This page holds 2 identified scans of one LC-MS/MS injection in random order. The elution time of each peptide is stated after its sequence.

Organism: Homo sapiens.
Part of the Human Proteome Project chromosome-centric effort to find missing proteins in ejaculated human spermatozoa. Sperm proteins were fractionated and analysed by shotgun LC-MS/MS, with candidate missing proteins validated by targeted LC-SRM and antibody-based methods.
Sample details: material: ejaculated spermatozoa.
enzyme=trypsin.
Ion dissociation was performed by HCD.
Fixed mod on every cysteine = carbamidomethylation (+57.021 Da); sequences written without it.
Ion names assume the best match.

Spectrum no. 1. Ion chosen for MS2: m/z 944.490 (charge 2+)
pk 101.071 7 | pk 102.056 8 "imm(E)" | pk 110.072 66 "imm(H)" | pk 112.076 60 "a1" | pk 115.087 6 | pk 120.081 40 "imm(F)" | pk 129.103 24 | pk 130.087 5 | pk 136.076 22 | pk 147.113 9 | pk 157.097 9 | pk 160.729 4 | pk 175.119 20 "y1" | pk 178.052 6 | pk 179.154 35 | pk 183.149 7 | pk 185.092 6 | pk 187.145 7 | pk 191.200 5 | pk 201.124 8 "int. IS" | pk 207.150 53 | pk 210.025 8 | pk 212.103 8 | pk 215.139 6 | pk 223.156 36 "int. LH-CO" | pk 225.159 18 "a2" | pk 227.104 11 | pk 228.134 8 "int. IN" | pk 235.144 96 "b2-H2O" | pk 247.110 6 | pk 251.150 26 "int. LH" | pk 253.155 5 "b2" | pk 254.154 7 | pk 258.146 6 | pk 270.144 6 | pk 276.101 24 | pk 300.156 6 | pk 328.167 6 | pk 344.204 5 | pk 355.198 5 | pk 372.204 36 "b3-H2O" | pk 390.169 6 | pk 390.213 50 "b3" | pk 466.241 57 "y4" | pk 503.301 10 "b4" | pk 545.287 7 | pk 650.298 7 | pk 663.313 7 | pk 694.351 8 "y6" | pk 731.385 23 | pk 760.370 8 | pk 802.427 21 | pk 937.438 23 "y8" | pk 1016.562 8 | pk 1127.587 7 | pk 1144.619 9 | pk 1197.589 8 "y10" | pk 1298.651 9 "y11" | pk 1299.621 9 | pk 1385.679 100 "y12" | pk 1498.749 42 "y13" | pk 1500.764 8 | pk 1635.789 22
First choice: (+42.01)-PLHISTFINELDSGFR
Est. probability: 90%
Retention time: 63.0 min

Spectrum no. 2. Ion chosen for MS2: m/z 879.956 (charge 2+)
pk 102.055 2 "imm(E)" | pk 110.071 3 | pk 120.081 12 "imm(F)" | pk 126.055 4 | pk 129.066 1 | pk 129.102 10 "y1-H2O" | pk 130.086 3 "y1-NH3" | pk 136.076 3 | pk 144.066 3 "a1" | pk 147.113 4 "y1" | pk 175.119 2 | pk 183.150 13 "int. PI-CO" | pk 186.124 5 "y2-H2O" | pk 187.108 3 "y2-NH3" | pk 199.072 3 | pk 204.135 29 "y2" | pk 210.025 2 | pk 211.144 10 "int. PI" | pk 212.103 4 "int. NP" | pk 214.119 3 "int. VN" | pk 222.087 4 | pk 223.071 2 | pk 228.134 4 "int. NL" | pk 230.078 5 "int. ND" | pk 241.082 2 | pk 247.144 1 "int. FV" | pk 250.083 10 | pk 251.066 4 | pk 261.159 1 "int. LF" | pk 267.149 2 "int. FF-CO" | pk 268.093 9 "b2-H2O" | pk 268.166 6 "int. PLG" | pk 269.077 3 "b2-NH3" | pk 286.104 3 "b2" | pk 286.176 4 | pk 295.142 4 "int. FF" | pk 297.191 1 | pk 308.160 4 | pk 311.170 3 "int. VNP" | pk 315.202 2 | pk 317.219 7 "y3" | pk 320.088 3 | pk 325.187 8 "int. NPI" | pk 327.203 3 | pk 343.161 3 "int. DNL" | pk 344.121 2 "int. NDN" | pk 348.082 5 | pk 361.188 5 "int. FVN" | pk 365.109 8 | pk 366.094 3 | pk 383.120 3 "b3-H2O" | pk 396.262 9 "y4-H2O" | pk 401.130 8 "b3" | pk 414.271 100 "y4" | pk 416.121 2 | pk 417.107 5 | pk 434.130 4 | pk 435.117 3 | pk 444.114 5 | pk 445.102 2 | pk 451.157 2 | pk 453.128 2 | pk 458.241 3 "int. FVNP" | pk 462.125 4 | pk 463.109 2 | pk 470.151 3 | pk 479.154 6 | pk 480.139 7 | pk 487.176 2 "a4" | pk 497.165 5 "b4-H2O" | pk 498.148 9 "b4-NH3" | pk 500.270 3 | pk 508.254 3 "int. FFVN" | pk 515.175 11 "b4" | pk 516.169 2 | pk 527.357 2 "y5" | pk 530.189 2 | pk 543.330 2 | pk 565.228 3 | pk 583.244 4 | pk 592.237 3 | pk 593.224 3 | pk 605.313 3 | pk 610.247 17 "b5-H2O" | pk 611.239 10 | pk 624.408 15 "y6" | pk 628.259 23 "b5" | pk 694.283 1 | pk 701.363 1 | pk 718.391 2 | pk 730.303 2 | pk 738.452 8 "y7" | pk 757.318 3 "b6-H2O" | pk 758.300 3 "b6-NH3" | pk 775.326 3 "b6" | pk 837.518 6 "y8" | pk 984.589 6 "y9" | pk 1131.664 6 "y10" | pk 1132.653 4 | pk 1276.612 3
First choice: (+42.01)-ENDNLFFVNPIPLGK
Est. probability: 99%
Retention time: 60.6 min